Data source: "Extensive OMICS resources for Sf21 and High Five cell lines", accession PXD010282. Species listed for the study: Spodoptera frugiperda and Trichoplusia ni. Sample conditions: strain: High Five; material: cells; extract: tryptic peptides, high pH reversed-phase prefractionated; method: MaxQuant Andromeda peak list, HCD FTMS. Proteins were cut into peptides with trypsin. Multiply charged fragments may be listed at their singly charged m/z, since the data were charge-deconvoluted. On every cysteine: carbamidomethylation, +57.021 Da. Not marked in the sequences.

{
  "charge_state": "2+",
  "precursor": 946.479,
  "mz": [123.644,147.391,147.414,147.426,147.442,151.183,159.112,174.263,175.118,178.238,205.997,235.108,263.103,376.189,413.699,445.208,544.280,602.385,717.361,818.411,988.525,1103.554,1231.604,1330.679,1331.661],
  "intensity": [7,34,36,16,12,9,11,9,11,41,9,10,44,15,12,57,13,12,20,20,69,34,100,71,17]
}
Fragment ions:
1231.604 y11
1330.679 y12
988.525 y9
445.208 b4-18
263.103 b2
1103.554 y10
717.361 y6
818.411 y7
376.189 b3
544.280 b5-18
175.118 y1
235.108 a2
Peptide: DFISVVQDGLTSNNNIR
ID confidence: 99%
Mods: none
Chemical formula: C80H130N24O29
Calculated mass: 1890.9436 Da
Bond coverage: 9 of 16
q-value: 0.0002
From protein: Dysbindin domain-containing protein 1 (LOC113494257, A0A7E5VJ46)
Location: 7-23
Organism: Trichoplusia ni